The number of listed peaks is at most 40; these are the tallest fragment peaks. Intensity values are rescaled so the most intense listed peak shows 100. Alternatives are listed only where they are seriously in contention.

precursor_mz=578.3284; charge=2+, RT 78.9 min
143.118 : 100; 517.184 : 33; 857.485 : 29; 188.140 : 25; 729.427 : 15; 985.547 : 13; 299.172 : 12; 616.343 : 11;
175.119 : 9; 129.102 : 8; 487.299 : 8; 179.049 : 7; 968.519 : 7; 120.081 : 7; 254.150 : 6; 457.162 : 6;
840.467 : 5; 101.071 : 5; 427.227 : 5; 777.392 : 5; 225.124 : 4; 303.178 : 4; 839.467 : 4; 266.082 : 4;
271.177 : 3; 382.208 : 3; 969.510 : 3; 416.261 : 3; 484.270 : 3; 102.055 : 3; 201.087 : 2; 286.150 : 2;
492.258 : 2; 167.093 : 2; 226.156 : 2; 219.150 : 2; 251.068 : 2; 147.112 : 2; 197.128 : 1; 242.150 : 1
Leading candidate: [Carbamidomethyl]-IQQLEALQR (probable)
Modifications: carbamidomethylation on the N-terminus; Formula: C49H86N16O16; Precursor mass error: +1.3 ppm; Intensity explained: 65%; Bonds covered: 8 of 8; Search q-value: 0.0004; Protein match: Aldehyde dehydrogenase, dimeric NADP-preferring (ALDH3A1, P30838); Location: 27-35; Precursor neutral mass: 1154.642 Da
Marked peaks: 101.071 Q immonium | 102.055 E immonium | 143.118 a1 | 175.119 y1 | 201.087 internal-EA | 242.150 internal-QL | 271.177 a2 | 286.150 y2-NH3 | 299.172 b2 | 303.178 y2 | 416.261 y3 | 427.227 b3 | 484.270 y8-H2O 2+ | 487.299 y4 | 616.343 y5 | 729.427 y6 | 839.467 y7-H2O | 857.485 y7 | 968.519 y8-NH3 | 985.547 y8

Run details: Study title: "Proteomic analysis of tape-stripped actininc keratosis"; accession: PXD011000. Taxonomy: Homo sapiens. Conditions of this sample: material: skin stratum corneum (tape strip); clinical group: actinic keratosis lesion. The peptides come from proteins digested with trypsin. For these measurements the instrument was Q Exactive and fragmentation was done by HCD.